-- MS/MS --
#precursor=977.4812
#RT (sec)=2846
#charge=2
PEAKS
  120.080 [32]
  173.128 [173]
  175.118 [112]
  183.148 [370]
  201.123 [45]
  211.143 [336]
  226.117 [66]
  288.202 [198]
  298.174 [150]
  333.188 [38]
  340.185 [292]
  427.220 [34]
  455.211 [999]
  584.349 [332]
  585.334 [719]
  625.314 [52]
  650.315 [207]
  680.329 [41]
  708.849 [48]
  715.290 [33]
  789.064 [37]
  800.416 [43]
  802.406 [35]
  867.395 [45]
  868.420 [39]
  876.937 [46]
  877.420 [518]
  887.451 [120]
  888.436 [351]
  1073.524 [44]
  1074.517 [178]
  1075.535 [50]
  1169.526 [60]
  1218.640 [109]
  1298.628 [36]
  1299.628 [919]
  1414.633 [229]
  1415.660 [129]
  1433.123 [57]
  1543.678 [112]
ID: SLPIEDPQWSTDPAQ[Deamidated]IR (prob. 70%); SLPIEDPQ[Deamidated]WSTDPAQIR (prob. 25%)
The fragments leave the site open.
Protein: Protein TESPA1 (TESPA1, A2RU30) | Protein's organism: Homo sapiens | Measured neutral mass: 1952.948 Da
Annotation for the leading candidate: a2+ at 173.128, y1+ at 175.118, internal LP-CO at 183.148, b2+ at 201.123, internal LP at 211.143, internal PQ at 226.117, y2+ at 288.202, b3+ at 298.174, internal PIE at 340.185, internal PIED at 455.211, y5+ at 585.334, y11++ at 650.315, y15-H2O++ at 868.420, y15++ at 877.420, y8+ at 888.436, y9+ at 1074.517, y11+ at 1299.628

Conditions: The sample comes from Homo sapiens. The data were collected using HCD fragmentation.